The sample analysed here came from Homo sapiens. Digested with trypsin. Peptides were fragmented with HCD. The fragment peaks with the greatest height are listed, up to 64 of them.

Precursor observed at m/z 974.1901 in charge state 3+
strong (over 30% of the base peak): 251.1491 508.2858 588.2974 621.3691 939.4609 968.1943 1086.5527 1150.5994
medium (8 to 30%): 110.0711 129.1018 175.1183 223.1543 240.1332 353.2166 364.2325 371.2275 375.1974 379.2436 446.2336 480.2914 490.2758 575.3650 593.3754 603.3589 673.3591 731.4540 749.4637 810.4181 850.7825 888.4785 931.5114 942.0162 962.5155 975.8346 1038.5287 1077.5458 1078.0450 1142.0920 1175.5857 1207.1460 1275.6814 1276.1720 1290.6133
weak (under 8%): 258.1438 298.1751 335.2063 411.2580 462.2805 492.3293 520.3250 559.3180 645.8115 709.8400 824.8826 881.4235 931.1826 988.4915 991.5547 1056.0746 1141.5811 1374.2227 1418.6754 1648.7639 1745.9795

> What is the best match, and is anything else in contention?
EKIHLKPVTLLTEQDHVEHNLAAER, very strong

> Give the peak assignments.
imm(H) at 110.07, y1 at 175.12, int. IH-28 at 223.15, b2-18 at 240.13, int. IH at 251.15, b2 at 258.14, int. PVT at 298.18, b3-18 at 353.22, int. IHL at 364.23, b3 at 371.23, y3 at 375.20, int. KIH at 379.24, int. PVTL at 411.26, y4 at 446.23, a4 at 480.29, b4-18 at 490.28, int. KIHL at 492.33, b4 at 508.29, y5 at 559.32, y10(2+) at 588.30, a5 at 593.38, b5-18 at 603.36, b5 at 621.37, y11(2+) at 645.81, y6 at 673.36, y12(2+) at 709.84, b6-18 at 731.45, b6 at 749.46, y7 at 810.42, y14(2+) at 824.88, y22(3+) at 850.78, y15(2+) at 881.42, y23(3+) at 888.48, y8 at 939.46, b16(2+) at 942.02, precursor-18(3+) at 968.19, y17(2+) at 988.49, b17(2+) at 991.55, y9 at 1038.53, b18(2+) at 1056.07, y19-18(2+) at 1077.55, y19-17(2+) at 1078.05, y19(2+) at 1086.55, y20-17(2+) at 1142.09, y20(2+) at 1150.60, y10 at 1175.59, y21(2+) at 1207.15, y22(2+) at 1275.68, y22(2+) iso1 at 1276.17, y11 at 1290.61, y12 at 1418.68, y14 at 1648.76, b15 at 1745.98